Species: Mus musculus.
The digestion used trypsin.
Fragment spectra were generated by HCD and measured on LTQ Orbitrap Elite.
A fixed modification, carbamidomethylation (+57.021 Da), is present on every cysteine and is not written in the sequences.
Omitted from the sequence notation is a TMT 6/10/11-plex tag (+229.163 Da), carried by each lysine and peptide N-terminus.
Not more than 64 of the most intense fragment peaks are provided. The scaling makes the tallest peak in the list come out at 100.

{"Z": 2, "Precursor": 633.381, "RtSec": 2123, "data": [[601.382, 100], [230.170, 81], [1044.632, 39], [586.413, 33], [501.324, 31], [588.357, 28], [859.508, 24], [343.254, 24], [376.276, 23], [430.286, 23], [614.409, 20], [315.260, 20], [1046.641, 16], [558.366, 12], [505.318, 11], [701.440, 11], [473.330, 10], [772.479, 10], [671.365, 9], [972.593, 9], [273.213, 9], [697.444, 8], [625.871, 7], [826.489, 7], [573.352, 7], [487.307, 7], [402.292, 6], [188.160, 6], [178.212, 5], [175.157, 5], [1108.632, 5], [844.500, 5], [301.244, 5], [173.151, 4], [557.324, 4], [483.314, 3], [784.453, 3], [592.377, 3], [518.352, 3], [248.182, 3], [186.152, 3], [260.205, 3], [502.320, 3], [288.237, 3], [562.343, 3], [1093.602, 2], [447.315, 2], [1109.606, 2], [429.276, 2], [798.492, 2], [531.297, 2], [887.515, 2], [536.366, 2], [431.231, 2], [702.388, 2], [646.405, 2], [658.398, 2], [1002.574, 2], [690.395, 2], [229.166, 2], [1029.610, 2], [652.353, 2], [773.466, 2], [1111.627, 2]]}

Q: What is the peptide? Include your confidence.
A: LSAIM[Oxidation]EK (0.99)

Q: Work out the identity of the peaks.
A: 230.170 is tag ion; 315.260 is a1; 343.254 is b1; 376.276 is y1; 402.292 is a2; 430.286 is b2; 473.330 is a3; 483.314 is b3-H2O; 487.307 is y2-H2O; 501.324 is b3; 505.318 is y2; 586.413 is a4; 588.357 is y3-CH4SO; 601.382 is p-CH4SO++; 614.409 is b4; 652.353 is y3; 697.444 is b5-CH4SO; 701.440 is y4-CH4SO; 772.479 is y5-CH4SO; 826.489 is b6-CH4SO; 859.508 is y6-CH4SO

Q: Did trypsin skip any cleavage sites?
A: None were missed.

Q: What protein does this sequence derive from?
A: Adenylate kinase isoenzyme 1 (Ak1, Q9R0Y5), residues 57 to 63.

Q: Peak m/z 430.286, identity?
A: The peak at m/z 430.286 belongs to b2, i.e. the first 2 residues (LS), charge 1+.

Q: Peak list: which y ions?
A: y1, y2 and y3.